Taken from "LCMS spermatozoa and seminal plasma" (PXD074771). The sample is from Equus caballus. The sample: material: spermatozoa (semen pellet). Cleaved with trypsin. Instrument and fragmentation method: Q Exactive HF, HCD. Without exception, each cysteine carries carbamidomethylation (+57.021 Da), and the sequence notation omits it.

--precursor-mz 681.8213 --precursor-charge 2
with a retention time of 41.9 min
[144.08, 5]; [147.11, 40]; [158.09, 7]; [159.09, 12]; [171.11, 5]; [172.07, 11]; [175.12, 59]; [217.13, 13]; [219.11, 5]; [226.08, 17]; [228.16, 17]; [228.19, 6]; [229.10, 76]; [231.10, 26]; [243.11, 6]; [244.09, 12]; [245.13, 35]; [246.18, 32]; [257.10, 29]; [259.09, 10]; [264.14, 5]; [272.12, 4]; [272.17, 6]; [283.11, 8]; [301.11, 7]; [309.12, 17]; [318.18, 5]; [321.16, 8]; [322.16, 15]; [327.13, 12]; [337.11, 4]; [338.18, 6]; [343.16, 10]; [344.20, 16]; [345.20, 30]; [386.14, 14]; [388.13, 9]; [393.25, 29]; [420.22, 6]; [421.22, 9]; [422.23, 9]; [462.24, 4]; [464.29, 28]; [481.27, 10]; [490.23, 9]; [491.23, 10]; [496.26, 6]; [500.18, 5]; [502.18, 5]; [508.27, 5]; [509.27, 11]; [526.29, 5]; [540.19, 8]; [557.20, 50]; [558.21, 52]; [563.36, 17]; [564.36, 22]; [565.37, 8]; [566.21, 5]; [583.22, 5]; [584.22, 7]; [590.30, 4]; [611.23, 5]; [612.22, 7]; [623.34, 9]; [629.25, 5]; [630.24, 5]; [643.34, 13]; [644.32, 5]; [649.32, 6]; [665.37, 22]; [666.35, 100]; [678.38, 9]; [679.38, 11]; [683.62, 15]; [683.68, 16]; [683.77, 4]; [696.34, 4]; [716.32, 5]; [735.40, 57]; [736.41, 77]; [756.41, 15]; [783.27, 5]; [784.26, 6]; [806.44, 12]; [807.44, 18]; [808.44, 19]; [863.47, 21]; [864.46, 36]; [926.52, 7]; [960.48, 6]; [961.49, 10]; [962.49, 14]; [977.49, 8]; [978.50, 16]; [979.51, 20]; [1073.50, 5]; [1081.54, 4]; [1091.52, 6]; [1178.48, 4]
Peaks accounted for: no assignments
Sequence: not identified